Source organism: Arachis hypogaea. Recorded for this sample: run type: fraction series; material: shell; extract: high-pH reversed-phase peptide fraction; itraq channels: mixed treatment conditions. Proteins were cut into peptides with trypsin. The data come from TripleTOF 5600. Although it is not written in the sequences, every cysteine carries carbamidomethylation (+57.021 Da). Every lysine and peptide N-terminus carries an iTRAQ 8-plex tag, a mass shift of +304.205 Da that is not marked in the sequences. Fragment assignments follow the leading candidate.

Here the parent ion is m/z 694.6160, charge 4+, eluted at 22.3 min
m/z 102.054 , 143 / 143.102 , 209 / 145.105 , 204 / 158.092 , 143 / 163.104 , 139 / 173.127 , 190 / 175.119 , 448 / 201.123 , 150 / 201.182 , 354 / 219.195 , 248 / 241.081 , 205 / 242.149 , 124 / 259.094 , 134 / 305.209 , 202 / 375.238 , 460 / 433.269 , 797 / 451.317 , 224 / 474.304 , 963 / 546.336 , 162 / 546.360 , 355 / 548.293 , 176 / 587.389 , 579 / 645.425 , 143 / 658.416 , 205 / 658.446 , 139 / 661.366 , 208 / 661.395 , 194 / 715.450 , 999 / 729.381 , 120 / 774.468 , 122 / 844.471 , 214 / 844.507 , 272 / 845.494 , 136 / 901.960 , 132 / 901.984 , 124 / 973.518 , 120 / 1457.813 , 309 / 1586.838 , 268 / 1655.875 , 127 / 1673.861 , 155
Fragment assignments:
y1 175.119
y3 375.238
y4 474.304
y5 587.389
y6 658.416
y7 715.450
y9 973.518
b1 433.269
b2 546.360
b3 645.425
b4 774.468
b10 1457.813
b11 1586.838
b12 1673.861
b13^2 901.960
y1-NH3 158.092
b12-H2O 1655.875
int(VT-CO) 173.127
int(VT) 201.123
int(EE-H2O) 241.081
int(GAI) 242.149
int(EE) 259.094
immonium E 102.054
Potential peptides: {"QIVQ[Deamidated]NLRGENESEEEGAIVTVR": "65%", "QIVQNLRGEN[Deamidated]ESEEEGAIVTVR": "20%", "QIVQN[Deamidated]LRGENESEEEGAIVTVR": "5%"}